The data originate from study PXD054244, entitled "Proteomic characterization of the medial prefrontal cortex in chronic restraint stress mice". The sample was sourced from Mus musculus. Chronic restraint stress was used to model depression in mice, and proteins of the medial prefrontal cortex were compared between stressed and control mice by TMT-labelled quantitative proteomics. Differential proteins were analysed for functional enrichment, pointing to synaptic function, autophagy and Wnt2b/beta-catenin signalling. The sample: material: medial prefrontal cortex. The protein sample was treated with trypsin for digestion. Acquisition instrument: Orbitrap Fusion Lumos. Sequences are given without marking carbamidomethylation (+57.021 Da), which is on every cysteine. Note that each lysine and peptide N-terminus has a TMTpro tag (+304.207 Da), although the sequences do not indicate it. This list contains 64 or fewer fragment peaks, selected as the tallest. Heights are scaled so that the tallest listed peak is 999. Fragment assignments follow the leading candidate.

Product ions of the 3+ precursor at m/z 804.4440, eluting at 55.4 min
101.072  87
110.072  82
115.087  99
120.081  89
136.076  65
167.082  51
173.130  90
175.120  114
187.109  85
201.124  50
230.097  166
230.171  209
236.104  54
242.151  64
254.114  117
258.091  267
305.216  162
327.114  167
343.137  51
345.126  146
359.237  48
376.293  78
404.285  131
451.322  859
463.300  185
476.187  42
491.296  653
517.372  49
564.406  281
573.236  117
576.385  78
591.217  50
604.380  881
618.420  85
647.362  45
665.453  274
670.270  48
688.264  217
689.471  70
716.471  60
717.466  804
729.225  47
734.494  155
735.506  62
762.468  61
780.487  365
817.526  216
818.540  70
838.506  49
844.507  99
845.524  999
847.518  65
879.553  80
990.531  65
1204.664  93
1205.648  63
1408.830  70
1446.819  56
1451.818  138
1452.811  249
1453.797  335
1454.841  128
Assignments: 451.322 [y1] | 564.406 [y2] | 665.453 [y3] | 780.487 [y4] | 879.553 [y5] | 491.296 [b1] | 604.380 [b2] | 717.466 [b3] | 845.524 [b4] | 762.468 [y4-H2O] | 463.300 [a1] | 576.385 [a2] | 689.471 [a3] | 817.526 [a4] | 173.130 [internal-SL-CO] | 201.124 [internal-SL] | 230.097 [internal-PC-CO] | 242.151 [internal-LQ] | 258.091 [internal-PC] | 327.114 [internal-PCS-H2O] | 345.126 [internal-PCS] | 573.236 [internal-PCSLD] | 688.264 [internal-PCSLDD] | 101.072 [imm(Q)] | 305.216 [tag ion]
Shortlist:
1. WILQPCSLDDVDTLK (secure)
Elemental formula: C96[13C]14H177N21[15N]4O32S
Precursor error: +1.6 ppm
Protein match: ADP-ribosylation factor-like protein 15 (Arl15, Q8BGR6)
Protein positions: 170-184
Residues whose order the peaks leave open: P5-D10